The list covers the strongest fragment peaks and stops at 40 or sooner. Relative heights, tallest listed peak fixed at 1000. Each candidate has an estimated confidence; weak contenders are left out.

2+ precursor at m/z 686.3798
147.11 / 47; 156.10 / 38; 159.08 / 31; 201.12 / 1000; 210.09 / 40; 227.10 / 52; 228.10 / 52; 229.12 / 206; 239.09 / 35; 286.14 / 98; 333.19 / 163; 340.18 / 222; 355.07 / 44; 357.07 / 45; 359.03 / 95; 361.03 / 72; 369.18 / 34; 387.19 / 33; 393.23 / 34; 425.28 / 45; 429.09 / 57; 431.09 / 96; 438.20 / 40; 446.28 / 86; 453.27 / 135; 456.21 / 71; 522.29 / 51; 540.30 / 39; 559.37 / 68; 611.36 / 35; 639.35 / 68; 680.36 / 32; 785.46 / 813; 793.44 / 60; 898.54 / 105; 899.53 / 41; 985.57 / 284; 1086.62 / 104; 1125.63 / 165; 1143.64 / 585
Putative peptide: DIGTSLPELLWK
Confidence: very high
Could also be: none found
Monoisotopic mass: 1370.7446 Da
Precursor error: +0.3 ppm
Matched intensity: 83%
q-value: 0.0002
Measured neutral mass: 1370.745 Da
Order not shown by the fragments: D1-I2, P7-E8
Annotated peaks:
y1 147.11
y2 333.19
y3 446.28
y4 559.37
y6 785.46
y6(2+) 393.23
y7 898.54
y8 985.57
y9 1086.62
y10 1143.64
b2 229.12
b3 286.14
b4 387.19
y10-18 1125.63
b4-18 369.18
b5-18 456.21
a2 201.12
int. GT 159.08
int. PE 227.10
int. LPE 340.18
int. LPEL 453.27
int. PELLW 639.35

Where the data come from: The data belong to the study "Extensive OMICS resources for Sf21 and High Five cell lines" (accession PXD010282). Species listed for the study: Spodoptera frugiperda and Trichoplusia ni. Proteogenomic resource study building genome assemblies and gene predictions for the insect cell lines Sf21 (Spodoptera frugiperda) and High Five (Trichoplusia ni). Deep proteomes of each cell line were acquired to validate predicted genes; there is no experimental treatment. Sample conditions: strain: High Five; material: cells; extract: tryptic peptides, high pH reversed-phase prefractionated; method: MaxQuant Andromeda peak list, HCD FTMS. The protease here was trypsin. Fragment m/z values are singly charged equivalents where a charge could be assigned, and as recorded otherwise.